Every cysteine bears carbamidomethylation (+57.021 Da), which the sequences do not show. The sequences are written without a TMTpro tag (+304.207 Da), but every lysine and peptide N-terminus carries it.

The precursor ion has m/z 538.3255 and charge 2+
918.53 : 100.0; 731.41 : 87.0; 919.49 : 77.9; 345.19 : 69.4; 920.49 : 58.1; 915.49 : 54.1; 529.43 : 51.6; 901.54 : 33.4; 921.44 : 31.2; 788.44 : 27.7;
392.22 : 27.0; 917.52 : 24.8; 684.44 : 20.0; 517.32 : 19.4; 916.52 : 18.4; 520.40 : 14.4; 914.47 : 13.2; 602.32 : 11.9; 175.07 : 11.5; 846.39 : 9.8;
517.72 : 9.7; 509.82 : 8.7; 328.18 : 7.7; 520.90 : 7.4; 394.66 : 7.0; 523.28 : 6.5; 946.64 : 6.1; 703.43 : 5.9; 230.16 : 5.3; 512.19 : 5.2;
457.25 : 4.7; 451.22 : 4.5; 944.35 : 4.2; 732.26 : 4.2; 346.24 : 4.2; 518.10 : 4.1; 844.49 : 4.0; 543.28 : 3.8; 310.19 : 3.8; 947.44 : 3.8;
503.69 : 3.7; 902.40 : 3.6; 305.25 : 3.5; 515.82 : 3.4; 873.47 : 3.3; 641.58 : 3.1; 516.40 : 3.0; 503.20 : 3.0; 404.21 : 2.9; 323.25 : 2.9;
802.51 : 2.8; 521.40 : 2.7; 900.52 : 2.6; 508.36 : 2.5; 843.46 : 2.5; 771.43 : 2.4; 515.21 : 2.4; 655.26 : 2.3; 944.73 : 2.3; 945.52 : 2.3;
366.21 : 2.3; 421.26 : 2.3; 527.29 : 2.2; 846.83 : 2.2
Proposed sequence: SPLEGLR
Estimated probability: 95%
Next best: none
Elemental formula: C41[13C]7H83N11[15N]2O14; Theoretical neutral mass: 1074.6358 Da; Precursor error: +0.6 ppm; Taxon: Streptomyces formicae; Order taken from the database: P2-L3
Annotation: b4 at 731.41, y3 at 345.19, precursor-H2O²⁺ at 529.43, b6 at 901.54, b5 at 788.44, b1 at 392.22, y6 at 684.44, b3 at 602.32, y1 at 175.07, y3-NH3 at 328.18, a4 at 703.43, y4-NH3 at 457.25, b4 13C at 732.26, b6 13C at 902.40, a6 at 873.47

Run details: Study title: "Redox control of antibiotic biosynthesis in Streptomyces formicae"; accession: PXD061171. Taxon: Streptomyces formicae. Sample conditions: material: whole-cell biomass; medium: SFM agar; time: 5 days growth. Digestion protease: trypsin. Instrument: Orbitrap Eclipse; fragmentation: CID. Fragments were measured at unit resolution, so match them within 0.5 m/z.